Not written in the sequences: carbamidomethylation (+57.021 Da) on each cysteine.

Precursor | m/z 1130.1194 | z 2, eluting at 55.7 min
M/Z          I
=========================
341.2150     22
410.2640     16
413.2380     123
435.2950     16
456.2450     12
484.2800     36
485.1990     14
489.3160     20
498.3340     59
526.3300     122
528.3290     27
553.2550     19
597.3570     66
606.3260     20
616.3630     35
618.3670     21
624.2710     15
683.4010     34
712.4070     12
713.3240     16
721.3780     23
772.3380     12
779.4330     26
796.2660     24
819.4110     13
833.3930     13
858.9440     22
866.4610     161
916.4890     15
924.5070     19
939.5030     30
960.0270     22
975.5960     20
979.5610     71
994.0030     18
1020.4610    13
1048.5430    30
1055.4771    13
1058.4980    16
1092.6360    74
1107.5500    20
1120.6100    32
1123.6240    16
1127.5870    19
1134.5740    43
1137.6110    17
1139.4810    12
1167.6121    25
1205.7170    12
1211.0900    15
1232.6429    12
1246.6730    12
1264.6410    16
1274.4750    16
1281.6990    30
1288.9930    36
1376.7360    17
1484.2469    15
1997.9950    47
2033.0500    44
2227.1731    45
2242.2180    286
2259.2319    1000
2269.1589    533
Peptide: IIDAIANNNDIILSYQDLLK
Confidence in the match: high, 99%
Modified residues: none | Molecular formula: C101H167N25O33 | Error: +3.7 ppm | Explained intensity: 52% | Backbone bonds with an ion: 11 of 19 | Protein match: DNA repair protein RecN (SAMN05444388_104111, A0A1M5MB98) | Residues: 144-163
Fragment assignments:
- 616.3630: y5
- 779.4330: y6
- 866.4610: y7
- 979.5610: y8
- 1092.6360: y9
- 1205.7170: y10
- 2033.0500: y18
- 413.2380: b4
- 526.3300: b5
- 597.3570: b6
- 939.5030: b9
- 1167.6121: b11
- 858.9440: y15-NH3++
- 1376.7360: b13-NH3
- 498.3340: a5
- 2259.2319: prec
- 456.2450: int. NDII

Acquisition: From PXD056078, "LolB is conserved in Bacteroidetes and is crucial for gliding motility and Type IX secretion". Origin (species): Flavobacterium johnsoniae. Digestion enzyme: trypsin. Acquisition was done on timsTOF Pro.